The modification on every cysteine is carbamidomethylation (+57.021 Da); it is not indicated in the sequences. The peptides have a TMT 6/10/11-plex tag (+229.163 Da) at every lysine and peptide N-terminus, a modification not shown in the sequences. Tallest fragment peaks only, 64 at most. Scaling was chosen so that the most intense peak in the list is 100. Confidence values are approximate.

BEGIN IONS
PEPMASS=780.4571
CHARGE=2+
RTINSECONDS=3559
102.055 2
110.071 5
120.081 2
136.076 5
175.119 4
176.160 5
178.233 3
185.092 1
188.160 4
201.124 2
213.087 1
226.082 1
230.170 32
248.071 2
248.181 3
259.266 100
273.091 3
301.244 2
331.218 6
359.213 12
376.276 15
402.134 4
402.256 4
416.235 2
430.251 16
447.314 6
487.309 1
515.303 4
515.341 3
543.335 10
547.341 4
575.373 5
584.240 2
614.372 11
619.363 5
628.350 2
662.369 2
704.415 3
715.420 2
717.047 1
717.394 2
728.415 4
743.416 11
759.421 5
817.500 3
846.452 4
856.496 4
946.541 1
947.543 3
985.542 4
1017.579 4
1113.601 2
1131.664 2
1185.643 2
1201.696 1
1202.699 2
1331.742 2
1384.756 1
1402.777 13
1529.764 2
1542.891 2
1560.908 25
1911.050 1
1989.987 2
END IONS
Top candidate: EAIAELEQAK
ID confidence: firm
Other candidates: nothing close
Calculated mass: 1558.8972 Da
Precursor mass error: +1.6 ppm
Intensity explained: 40%
Bonds covered: 9 of 9
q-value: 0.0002
Observed mass: 1558.900 Da
Order not shown by the fragments: none
Labelled peaks: 376.28 (y1), 447.31 (y2), 575.37 (y3), 704.42 (y4), 817.50 (y5), 946.54 (y6), 1017.58 (y7), 1201.70 (y9), 359.21 (b1), 430.25 (b2), 543.34 (b3), 614.37 (b4), 743.42 (b5), 856.50 (b6), 985.54 (b7), 1113.60 (b8), 331.22 (a1), 402.26 (a2), 515.34 (a3), 715.42 (a5), 102.06 (imm(E)), 230.17 (whole tag), 1202.70 (y9 isotope)

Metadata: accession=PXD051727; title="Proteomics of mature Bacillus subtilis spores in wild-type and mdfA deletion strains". Species sampled: Bacillus subtilis PY79. Recorded for this sample: strain: PY79; material: mature spores; extract: high pH reversed-phase peptide fraction; fraction: 2. Protease for the digest: trypsin. MS used: Orbitrap Fusion.